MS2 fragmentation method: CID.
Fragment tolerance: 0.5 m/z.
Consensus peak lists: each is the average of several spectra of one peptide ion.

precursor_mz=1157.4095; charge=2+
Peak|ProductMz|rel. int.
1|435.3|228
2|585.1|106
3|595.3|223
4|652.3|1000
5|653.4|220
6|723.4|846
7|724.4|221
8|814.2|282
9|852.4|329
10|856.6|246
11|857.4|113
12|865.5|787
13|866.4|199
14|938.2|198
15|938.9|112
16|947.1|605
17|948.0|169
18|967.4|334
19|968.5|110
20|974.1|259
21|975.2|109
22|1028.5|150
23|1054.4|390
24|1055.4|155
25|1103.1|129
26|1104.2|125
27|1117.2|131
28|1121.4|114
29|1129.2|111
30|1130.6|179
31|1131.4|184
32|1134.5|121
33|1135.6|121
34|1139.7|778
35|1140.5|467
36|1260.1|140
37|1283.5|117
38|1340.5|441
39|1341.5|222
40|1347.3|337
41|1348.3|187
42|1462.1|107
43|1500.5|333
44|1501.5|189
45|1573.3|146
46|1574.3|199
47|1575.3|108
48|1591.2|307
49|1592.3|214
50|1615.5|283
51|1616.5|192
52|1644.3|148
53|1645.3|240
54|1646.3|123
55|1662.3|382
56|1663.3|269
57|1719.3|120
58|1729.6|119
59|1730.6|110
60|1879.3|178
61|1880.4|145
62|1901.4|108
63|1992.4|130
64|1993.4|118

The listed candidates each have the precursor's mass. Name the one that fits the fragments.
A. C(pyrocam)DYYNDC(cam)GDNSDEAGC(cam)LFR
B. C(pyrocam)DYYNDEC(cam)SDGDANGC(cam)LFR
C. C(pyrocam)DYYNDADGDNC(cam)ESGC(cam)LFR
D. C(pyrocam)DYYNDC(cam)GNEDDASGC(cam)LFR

Pick A, C(pyrocam)DYYNDC(cam)GDNSDEAGC(cam)LFR.

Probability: 0.99
Interpreted peaks: {"435.3": "y3", "585.1": "b4", "595.3": "y4", "652.3": "y5", "653.4": "y5 iso1", "723.4": "y6", "724.4": "y6 iso1", "814.2": "b6", "852.4": "y7", "865.5": "y15^2+", "947.1": "y16^2+", "967.4": "y8", "968.5": "y8 iso1", "974.1": "b7", "975.2": "b7 iso1", "1028.5": "y17^2+", "1054.4": "y9", "1055.4": "y9 iso1", "1129.2": "b9-NH3", "1283.5": "y11", "1340.5": "y12", "1341.5": "y12 iso1", "1347.3": "b11", "1348.3": "b11 iso1", "1500.5": "y13", "1501.5": "y13 iso1", "1573.3": "b13-H2O", "1574.3": "b13-NH3", "1575.3": "b13-NH3 iso1", "1615.5": "y14", "1616.5": "y14 iso1", "1662.3": "b14", "1663.3": "b14 iso1", "1729.6": "y15", "1730.6": "y15 iso1"}